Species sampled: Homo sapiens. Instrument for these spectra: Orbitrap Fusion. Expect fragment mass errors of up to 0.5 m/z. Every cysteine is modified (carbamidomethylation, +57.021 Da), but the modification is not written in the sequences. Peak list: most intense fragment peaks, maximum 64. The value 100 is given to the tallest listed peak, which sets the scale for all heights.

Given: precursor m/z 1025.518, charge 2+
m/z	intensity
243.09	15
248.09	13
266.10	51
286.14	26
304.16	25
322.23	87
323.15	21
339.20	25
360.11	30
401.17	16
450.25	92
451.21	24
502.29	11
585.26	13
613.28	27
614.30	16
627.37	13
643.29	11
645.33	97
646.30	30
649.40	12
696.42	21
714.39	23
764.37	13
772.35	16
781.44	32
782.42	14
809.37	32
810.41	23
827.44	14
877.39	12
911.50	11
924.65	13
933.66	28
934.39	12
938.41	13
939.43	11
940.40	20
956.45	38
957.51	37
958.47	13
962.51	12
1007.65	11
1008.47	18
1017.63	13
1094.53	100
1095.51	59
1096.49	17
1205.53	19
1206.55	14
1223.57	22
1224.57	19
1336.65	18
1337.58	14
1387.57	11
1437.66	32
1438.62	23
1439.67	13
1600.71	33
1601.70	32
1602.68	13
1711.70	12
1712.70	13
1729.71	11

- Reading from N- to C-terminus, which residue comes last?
  Lysine (K).

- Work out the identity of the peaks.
  286.14  y_2
401.17  y_3
645.33  y_5
781.44  y_6
1094.53  y_9
1223.57  y_10
1336.65  y_11
1437.66  y_12
1600.71  y_13
933.66  y_15^2
322.23  b_3
450.25  b_4
613.28  b_5
714.39  b_6
827.44  b_7
956.45  b_8
764.37  y_6-NH3
1205.53  y_10-H2O
304.16  b_3-H2O
696.42  b_6-H2O
809.37  b_7-H2O
938.41  b_8-H2O
585.26  a_5
451.21  b_4 M+1
646.30  y_5 M+1
782.42  y_6 M+1
1095.51  y_9 M+1
1224.57  y_10 M+1
1337.58  y_11 M+1
1438.62  y_12 M+1
1601.70  y_13 M+1

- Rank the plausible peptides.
  ALHQYTLEPSEK(+8)PFDMK(+8), probability 0.99

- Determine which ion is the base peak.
  What appears at m/z 1094.53 is y_9, namely the last 9 residues (PSEKPFDMK), charge 1+.

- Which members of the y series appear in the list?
  y2, y3, y5, y6, y9, y10, y11, y12, y13 and y15.

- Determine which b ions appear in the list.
  b3, b4, b5, b6, b7 and b8.

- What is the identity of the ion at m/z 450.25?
  You are looking at b_4 at m/z 450.25, which corresponds to the first 4 residues (ALHQ), charge 1+.